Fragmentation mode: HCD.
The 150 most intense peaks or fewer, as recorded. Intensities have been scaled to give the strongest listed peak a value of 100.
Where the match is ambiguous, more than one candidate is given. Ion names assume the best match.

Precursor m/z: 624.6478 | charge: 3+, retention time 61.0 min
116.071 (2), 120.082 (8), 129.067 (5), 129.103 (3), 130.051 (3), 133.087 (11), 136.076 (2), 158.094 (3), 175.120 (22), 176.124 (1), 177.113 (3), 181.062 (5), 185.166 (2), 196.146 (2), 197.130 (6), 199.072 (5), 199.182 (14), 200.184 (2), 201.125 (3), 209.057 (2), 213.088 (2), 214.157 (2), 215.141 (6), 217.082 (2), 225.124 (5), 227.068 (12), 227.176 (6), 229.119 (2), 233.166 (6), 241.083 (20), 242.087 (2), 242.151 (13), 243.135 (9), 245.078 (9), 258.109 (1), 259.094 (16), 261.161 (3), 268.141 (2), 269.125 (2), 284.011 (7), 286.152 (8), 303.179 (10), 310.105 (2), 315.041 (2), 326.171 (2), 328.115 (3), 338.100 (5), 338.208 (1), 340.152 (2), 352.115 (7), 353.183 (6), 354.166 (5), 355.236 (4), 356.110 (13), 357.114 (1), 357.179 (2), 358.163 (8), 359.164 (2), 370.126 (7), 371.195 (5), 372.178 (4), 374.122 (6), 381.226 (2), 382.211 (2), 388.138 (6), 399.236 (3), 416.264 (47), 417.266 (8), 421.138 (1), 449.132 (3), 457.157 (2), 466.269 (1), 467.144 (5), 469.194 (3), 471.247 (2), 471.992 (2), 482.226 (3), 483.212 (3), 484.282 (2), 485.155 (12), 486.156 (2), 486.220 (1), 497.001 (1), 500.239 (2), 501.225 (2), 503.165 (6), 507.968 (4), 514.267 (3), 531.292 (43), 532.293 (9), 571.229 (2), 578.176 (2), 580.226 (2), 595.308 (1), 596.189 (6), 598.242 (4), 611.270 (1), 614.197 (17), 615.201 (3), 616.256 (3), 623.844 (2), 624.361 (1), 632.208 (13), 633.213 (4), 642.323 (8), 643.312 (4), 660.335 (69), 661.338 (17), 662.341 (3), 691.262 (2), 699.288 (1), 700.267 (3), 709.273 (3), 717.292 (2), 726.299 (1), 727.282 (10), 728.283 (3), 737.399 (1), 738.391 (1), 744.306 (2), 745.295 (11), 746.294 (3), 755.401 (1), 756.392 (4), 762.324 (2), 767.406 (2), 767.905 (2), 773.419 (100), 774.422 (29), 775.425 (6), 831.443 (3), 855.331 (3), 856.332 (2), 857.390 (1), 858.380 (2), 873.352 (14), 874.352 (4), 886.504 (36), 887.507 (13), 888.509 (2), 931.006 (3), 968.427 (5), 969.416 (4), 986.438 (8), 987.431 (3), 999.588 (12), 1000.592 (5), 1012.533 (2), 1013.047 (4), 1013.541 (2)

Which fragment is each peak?
y1-17 158.09
y1 175.12
y1 13C 176.12
internal-II-28 199.18
internal-II-28 13C 200.18
internal-DL-28 201.13
internal-LQ-28 214.16
internal-EL-28 215.14
a2 217.08
internal-EL-18 225.12
b2-18 227.07
internal-II 227.18
internal-DL 229.12
internal-EE-18 241.08
internal-EE-18 13C 242.09
internal-LQ 242.15
internal-EL 243.14
b2 245.08
internal-EE 259.09
y2-17 286.15
y2 303.18
internal-LED-18 340.15
internal-ELQ-18 353.18
internal-EEL-18 354.17
internal-LQI 355.24
b3-18 356.11
b3-18 13C 357.11
internal-DLQ 357.18
internal-LED 358.16
internal-LED 13C 359.16
internal-EEE-18 370.13
internal-ELQ 371.20
internal-EEL 372.18
b3 374.12
internal-EEE 388.14
y3-17 399.24
y3 416.26
y3 13C 417.27
internal-ILED 471.25
internal-ELQI 484.28
b4-18 485.16
b4-18 13C 486.16
internal-EDLQ 486.22
internal-EELQ 500.24
internal-EEEL 501.23
b4 503.17
y4-17 514.27
y4 531.29
y4 13C 532.29
b5-18 614.20
b5-18 13C 615.20
b5 632.21
b5 13C 633.21
y5-18 642.32
y5-17 643.31
y5 660.34
y5 13C 661.34
y5 13C2 662.34
b6-18 727.28
b6-18 13C 728.28
b6 745.30
b6 13C 746.29
y6-17 756.39
y6 773.42
y6 13C 774.42
y6 13C2 775.43
b7 873.35
b7 13C 874.35
y7 886.50
y7 13C 887.51
y7 13C2 888.51
b8-18 968.43
b8-17 969.42
b8 986.44
y8 999.59
y8 13C 1000.59

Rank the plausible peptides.
EDEEELQIILEDLQR
Match confidence: 99%

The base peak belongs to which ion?
m/z 773.419 is labelled y6, which refers to the last 6 residues (LEDLQR), charge 1+.

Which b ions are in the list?
b2, b3, b4, b5, b6, b7 and b8.